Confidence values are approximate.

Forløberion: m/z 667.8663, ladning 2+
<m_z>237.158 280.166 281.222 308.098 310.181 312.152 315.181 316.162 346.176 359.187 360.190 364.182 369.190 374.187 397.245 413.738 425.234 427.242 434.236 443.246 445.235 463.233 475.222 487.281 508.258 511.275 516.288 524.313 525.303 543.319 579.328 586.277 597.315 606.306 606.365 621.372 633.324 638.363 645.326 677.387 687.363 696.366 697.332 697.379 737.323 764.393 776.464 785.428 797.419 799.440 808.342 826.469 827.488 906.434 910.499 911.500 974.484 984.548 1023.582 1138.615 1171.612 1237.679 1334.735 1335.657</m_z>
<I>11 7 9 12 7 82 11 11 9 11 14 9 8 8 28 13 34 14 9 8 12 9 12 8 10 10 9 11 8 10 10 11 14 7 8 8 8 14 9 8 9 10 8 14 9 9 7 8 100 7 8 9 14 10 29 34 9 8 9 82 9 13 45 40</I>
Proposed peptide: PVDILTYVTWK
Confidence in the match: 0.99
Close rivals: -
Formula: C65H99N13O17; Calculated monoisotopic mass: 1333.7282 Da; Intensity explained: 50%; Cleavages seen: 7 of 10; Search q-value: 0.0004; Protein's organism: Mus musculus; Measured neutral mass: 1333.718 Da; Order taken from the database: Y7-V8, T9-K11
Peak identities:
ion	m/z
y3	434.236
y5	696.366
y6	797.419
y7	910.499
y8	1023.582
y9	1138.615
y10	1237.679
b3	312.152
b4	425.234
y2-H2O	315.181
y2-NH3	316.162
y4-NH3	516.288
b9-H2O	984.548
a4	397.245
precursor	1334.735
TYV-H2O internal	346.176
TYV internal	364.182
DILT internal	443.246

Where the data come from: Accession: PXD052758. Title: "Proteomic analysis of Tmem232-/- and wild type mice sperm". The sample was taken from Mus musculus. Sample details: material: sperm from caudal epididymis; time: 8 weeks old; multiplexed genotypes: Tmem232 knockout and wild type. Enzyme used for proteolysis: trypsin. Tandem mass spectra were obtained on timsTOF Pro. Fragments with a clear isotope pattern were recalculated as singly charged ions.